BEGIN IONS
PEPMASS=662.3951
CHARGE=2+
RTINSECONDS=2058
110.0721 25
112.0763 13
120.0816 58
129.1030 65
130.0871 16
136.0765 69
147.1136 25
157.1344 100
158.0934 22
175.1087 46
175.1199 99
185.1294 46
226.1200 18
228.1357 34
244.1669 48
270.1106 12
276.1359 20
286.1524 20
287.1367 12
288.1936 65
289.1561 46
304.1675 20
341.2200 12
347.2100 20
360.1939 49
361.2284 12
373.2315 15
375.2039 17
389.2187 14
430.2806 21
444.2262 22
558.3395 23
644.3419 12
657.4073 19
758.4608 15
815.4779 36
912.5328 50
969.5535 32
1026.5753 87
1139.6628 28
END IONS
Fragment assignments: 157.1344 [a2]; 158.0934 [y1-NH3]; 175.1199 [y1]; 185.1294 [b2]; 228.1357 [VQ internal]; 341.2200 [ILGG internal]; 430.2806 [y4]; 558.3395 [y5]; 657.4073 [y6]; 758.4608 [y7]; 815.4779 [y8]; 912.5328 [y9]; 969.5535 [y10]; 1026.5753 [y11]; 1139.6628 [y12]
Call: AILGGPGTVQGVVR
Confidence: 0.99
Mods: none | Formula: C58H102N18O17 | Calculated monoisotopic mass: 1322.7670 Da | Error: +6.5 ppm | Intensity explained: 46% | Taxon: Homo sapiens

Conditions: The sample analysed here came from Homo sapiens. Fragment ions were generated by HCD.